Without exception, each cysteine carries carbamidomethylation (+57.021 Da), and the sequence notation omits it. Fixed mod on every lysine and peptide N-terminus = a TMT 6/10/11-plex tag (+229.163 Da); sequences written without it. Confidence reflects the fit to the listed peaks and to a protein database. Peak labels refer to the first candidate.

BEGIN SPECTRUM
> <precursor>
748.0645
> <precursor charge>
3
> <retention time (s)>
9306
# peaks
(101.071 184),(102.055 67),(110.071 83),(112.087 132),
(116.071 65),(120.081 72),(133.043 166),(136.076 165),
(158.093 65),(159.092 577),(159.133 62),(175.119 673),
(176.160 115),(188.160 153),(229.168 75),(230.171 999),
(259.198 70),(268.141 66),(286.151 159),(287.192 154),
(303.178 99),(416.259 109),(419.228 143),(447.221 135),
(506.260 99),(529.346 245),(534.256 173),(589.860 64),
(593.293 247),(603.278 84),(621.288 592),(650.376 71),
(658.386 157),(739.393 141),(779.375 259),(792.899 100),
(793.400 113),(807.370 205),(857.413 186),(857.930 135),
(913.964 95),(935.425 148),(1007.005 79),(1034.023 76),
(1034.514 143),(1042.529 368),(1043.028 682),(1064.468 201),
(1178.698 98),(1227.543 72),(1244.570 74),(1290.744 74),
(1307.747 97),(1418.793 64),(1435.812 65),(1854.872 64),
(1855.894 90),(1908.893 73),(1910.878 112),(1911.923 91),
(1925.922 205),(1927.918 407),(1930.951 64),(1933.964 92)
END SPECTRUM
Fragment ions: 175.119: y(1) +R, 303.178: y(2) +Q, 416.259: y(3) +L, 529.346: y(4) +L, 658.386: y(5) +E, 1178.698: y(7) +YK, 589.860: y(7)^2, 1307.747: y(8) +E, 1435.812: y(9) +Q, 287.192: b(1) +G, 447.221: b(2) +C, 534.256: b(3) +S, 621.288: b(4) +S, 807.370: b(5) +W, 935.425: b(6) +Q, 1064.468: b(7) +E, 1227.543: b(8) +Y, 792.899: b(9)^2 +K, 857.413: b(10)^2 +E, 913.964: b(11)^2 +L, 158.093: y(1)-17, 286.151: y(2)-17, 1290.744: y(8)-17, 1418.793: y(9)-17, 603.278: b(4)-18, 259.198: a(1), 419.228: a(2), 506.260: a(3), 593.293: a(4), 779.375: a(5), 650.376: int(EYK), 101.071: imm(Q), 102.055: imm(E), 112.087: imm(R-17), 133.043: imm(C(cam)), 136.076: imm(Y), 159.092: imm(W), 230.171: cleaved tag, 793.400: b(9)^2 13C
Putative IDs: {"GCSSWQEYKELLQR": "confident"}
Elemental formula: C93[13C]8H158N24[15N]2O29S | Monoisotopic mass: 2241.1618 Da | Precursor mass error: +4.4 ppm | Bonds covered: 13 of 13 | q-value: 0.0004 | Measured neutral mass: 2241.172 Da

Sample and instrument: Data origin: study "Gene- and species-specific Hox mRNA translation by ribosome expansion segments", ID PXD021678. Sampled organism(s): Mus musculus. Sample conditions: strain: C3H/10T1/2; material: cell lysate; extract: 4xS1m aptamer RNA pulldown, RNase A eluate. Protease used: trypsin. Instrument: LTQ Orbitrap Elite; fragmentation: HCD.